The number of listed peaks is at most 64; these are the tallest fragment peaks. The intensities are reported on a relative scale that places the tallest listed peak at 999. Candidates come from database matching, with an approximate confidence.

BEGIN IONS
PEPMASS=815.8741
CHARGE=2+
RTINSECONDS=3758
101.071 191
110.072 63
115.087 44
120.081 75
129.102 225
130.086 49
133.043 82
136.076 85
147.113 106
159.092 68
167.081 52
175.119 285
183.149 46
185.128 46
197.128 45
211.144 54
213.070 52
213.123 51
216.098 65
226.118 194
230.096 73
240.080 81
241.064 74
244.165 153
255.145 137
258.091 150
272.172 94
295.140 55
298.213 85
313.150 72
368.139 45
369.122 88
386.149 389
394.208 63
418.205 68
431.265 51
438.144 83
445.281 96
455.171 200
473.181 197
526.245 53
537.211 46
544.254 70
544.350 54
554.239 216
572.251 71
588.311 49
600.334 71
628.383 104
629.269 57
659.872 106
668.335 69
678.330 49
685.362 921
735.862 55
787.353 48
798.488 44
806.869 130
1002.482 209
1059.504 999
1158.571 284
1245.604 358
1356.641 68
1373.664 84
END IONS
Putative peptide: C(cam)PQSVGWMPGLNER, 99%
Modifications: carbamidomethylation on C1 | Molecular formula: C69H107N21O21S2 | Calculated monoisotopic mass: 1629.7392 Da | Error: -3.4 ppm | Backbone bonds with an ion: 10 of 13 | Protein match: Phosphatidylinositol 3-kinase regulatory subunit beta (PIK3R2, O00459) | Residues: 50-63 | Species: Homo sapiens | Neutral mass: 1629.734 Da | Stretches of unproven order: W7-M8, G10-L11, N12-E13
Explained peaks:
* 101.071 = imm(Q)
* 133.043 = a1
* 159.092 = imm(W)
* 175.119 = y1
* 216.098 = internal QS
* 226.118 = internal PQ
* 230.096 = a2
* 240.080 = b2-H2O
* 258.091 = b2
* 295.140 = internal PQS-H2O
* 313.150 = internal PQS
* 368.139 = b3-H2O
* 369.122 = b3-NH3
* 386.149 = b3
* 418.205 = y3
* 455.171 = b4-H2O
* 473.181 = b4
* 544.254 = a5
* 554.239 = b5-H2O
* 572.251 = b5
* 588.311 = y5
* 629.269 = b6
* 668.335 = y6-NH3
* 678.330 = y12-H2O^2+
* 685.362 = y6
* 735.862 = y13^2+
* 806.869 = p-H2O^2+
* 1002.482 = y8
* 1059.504 = y9
* 1158.571 = y10
* 1245.604 = y11
* 1356.641 = y12-NH3
* 1373.664 = y12

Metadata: Sample: Homo sapiens. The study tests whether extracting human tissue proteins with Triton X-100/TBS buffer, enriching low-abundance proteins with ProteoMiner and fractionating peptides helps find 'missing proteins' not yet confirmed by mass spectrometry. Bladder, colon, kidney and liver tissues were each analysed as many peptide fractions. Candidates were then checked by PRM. Sample details: material: bladder tissue; method: LC-MS/MS, Q Exactive HF. Proteins were proteolysed with trypsin. The fragmentation method was HCD.